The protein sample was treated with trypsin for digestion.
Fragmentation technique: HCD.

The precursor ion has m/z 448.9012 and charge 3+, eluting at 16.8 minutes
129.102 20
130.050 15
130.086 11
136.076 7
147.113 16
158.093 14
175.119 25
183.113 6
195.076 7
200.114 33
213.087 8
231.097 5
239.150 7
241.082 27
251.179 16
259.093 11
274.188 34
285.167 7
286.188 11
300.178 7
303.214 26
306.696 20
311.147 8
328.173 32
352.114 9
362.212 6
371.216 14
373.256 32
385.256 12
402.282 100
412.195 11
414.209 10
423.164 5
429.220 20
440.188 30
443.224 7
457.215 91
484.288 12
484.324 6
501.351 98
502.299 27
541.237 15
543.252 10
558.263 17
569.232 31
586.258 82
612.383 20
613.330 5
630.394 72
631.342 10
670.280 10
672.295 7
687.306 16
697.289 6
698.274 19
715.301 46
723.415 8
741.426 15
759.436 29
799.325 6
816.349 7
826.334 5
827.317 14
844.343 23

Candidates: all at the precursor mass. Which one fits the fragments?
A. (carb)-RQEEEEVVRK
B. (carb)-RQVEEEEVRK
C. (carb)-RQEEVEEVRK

Answer: A

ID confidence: high
Assignments: [(129.102, "y1-H2O"), (130.086, "y1-NH3"), (147.113, "y1"), (200.114, "b1"), (231.097, "internal-EE-CO"), (241.082, "internal-EE-H2O"), (251.179, "y4++"), (259.093, "internal-EE"), (286.188, "y2-NH3"), (300.178, "a2"), (303.214, "y2"), (306.696, "y5-H2O++"), (311.147, "b2-NH3"), (328.173, "b2"), (371.216, "y6-H2O++"), (385.256, "y3-NH3"), (402.282, "y3"), (429.220, "a3"), (440.188, "b3-NH3"), (443.224, "parent-NH3+++"), (457.215, "b3"), (484.288, "internal-EVVR"), (484.324, "y4-NH3"), (501.351, "y4"), (558.263, "a4"), (569.232, "b4-NH3"), (586.258, "b4"), (612.383, "y5-H2O"), (630.394, "y5"), (687.306, "a5"), (697.289, "b5-H2O"), (698.274, "b5-NH3"), (715.301, "b5"), (741.426, "y6-H2O"), (759.436, "y6"), (816.349, "a6"), (826.334, "b6-H2O"), (827.317, "b6-NH3"), (844.343, "b6")]